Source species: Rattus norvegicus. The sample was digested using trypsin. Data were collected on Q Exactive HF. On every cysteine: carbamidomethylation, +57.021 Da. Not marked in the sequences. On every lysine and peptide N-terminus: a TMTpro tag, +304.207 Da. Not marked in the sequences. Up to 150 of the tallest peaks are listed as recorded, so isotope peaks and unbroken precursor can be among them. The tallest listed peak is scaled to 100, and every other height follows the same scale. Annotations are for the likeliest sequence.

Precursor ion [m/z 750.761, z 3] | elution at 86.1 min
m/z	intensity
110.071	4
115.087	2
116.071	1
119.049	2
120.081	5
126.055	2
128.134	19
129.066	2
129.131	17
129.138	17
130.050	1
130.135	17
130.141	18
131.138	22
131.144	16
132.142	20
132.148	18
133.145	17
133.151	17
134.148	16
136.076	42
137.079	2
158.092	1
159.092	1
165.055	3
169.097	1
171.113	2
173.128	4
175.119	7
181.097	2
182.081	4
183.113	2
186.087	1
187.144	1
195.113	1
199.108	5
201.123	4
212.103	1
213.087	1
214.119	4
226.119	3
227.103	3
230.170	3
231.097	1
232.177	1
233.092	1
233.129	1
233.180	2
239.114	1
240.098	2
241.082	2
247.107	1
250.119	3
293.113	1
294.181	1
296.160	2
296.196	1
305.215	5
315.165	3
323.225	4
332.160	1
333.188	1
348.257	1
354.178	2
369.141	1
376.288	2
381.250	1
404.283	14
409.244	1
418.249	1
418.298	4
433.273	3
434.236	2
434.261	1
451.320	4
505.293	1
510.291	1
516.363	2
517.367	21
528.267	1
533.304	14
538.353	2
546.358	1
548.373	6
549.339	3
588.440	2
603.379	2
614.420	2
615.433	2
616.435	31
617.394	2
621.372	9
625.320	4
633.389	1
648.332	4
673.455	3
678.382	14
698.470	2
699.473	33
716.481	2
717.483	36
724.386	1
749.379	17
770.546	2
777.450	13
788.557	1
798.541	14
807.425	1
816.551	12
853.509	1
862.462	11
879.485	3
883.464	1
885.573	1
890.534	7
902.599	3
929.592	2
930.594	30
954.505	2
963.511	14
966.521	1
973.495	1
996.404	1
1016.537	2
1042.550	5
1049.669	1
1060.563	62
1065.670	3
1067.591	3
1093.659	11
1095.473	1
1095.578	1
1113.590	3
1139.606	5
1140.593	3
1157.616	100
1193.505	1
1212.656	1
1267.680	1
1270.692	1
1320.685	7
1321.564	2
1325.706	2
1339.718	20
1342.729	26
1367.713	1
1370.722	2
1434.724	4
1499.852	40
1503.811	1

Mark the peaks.
* 175.119 = y_1
* 333.188 = y_3
* 434.236 = y_4
* 533.304 = y_5
* 648.332 = y_6
* 862.462 = y_8
* 963.511 = y_9
* 1060.563 = y_10
* 1157.616 = y_11
* 1320.685 = y_12
* 1434.724 = y_13
* 404.283 = b_1
* 517.367 = b_2
* 616.435 = b_3
* 717.483 = b_4
* 816.551 = b_5
* 930.594 = b_6
* 1093.659 = b_7
* 158.092 = y_1-17
* 1042.550 = y_10-18
* 1139.606 = y_11-18
* 1140.593 = y_11-17
* 699.473 = b_4-18
* 798.541 = b_5-18
* 376.288 = a_1
* 588.440 = a_3
* 788.557 = a_5
* 902.599 = a_6
* 1065.670 = a_7
* 171.113 = int. PT-28
* 173.128 = int. VT-28
* 181.097 = int. PT-18
* 183.113 = int. VT-18
* 195.113 = int. PP
* 199.108 = int. PT
* 201.123 = int. VT
* 214.119 = int. VN
* 296.160 = int. PPT
* 315.165 = int. TVN
* 409.244 = int. PPTI
* 510.291 = int. PPTIT
* 528.267 = int. PTITD
* 625.320 = int. PPTITD
* 136.076 = imm(Y)
* 305.215 = whole tag
* 128.134 = reporter ion
* 129.131 = reporter ion
* 129.138 = reporter ion
* 130.135 = reporter ion
* 130.141 = reporter ion
* 131.138 = reporter ion
* 131.144 = reporter ion
* 132.142 = reporter ion
* 132.148 = reporter ion
* 133.145 = reporter ion
* 133.151 = reporter ion
* 134.148 = reporter ion
* 137.079 = imm(Y) iso1

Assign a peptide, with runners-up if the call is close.
* VLVTVNYPPTITDVTSAR, probability 99%

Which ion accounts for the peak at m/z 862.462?
The peak at m/z 862.462 is assigned to y_8, which represents the last 8 residues (ITDVTSAR), charge 1+.

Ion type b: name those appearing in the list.
b1, b2, b3, b4, b5, b6 and b7.

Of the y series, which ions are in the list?
y1, y3, y4, y5, y6, y8, y9, y10, y11, y12 and y13.